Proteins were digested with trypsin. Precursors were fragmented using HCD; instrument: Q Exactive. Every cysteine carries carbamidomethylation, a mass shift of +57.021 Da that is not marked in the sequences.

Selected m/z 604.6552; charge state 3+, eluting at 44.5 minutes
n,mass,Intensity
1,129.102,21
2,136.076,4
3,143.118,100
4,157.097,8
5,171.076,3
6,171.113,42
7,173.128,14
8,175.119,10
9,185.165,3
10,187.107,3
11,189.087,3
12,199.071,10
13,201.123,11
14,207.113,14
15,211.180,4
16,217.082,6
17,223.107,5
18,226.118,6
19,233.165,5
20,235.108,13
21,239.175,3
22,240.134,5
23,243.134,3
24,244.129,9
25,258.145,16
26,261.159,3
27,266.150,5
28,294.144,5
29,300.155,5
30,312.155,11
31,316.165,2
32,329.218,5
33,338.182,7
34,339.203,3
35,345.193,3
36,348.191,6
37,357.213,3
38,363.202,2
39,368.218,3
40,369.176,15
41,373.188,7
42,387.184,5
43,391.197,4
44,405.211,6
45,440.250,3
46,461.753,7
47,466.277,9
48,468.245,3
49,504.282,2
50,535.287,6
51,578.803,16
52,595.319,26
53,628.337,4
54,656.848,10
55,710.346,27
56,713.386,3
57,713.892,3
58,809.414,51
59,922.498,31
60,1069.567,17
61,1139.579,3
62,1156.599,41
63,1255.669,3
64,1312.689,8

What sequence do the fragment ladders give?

With a charge of 3+, the precursor at m/z 604.6552 amounts to 1810.944 Da as a neutral molecule.

From a start of water plus a proton (19.018), the y ions read from the C-terminal end:
y1 175.119: +156.101 = R
y2 338.182: +163.063 = Y
y3 466.277: +128.095 = K
y4 595.319: +129.042 = E
y5 710.346: +115.027 = D
y6 809.414: +99.068 = V
y7 922.498: +113.084 = L/I
y8 1069.567: +147.069 = F
y9 1156.599: +87.032 = S
y10 1255.669: +99.070 = V
y11 1312.689: +57.020 = G
Between the last y ion and the whole peptide (MH+): 499.26 = an unassigned stretch

b series from the N-terminal end, starting value H+ (1.007):
b2 171.113: +170.106 = tentatively A + V, or G + L/I, order unknown
b3 300.155: +129.042 = E
b4 387.184: +87.029 = S

Joining the ladders at b 387.184 and y 1312.689: 113.09 = L/I

The steps fix <gap 170.106>ESLGVSFLVDEKYR, where a mass stands for residues that they leave open. L = Leu or Ile.

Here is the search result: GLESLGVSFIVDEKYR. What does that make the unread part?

GL accounts for the 170.106 gap (calc. 170.106).
Its calculated mass is 1810.947 Da, and the precursor gives 1810.944.

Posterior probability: 99%
Annotation:
129.102  internal GV-CO
136.076  immonium Y
143.118  a2
157.097  internal GV
171.113  b2
173.128  internal SL-CO
175.119  y1
187.107  internal VS
189.087  internal ES-CO
199.071  internal ES-H2O
201.123  internal SL
207.113  internal SF-CO
217.082  internal ES
226.118  internal GVS-H2O
233.165  internal FI-CO
235.108  internal SF
240.134  internal EK-H2O
243.134  internal LE
244.129  internal GVS
258.145  internal EK
261.159  internal FI
300.155  b3
338.182  y2
348.191  internal SFI
357.213  internal SLGV
369.176  b4-H2O
387.184  b4
391.197  internal GVSF
405.211  y6 2+
461.753  y7 2+
466.277  y3
535.287  y8 2+
578.803  y9 2+
595.319  y4
628.337  y10 2+
656.848  y11 2+
710.346  y5
713.386  y12 2+
713.892  y12 2+ iso1
809.414  y6
922.498  y7
1069.567  y8
1139.579  y9-NH3
1156.599  y9
1255.669  y10
1312.689  y11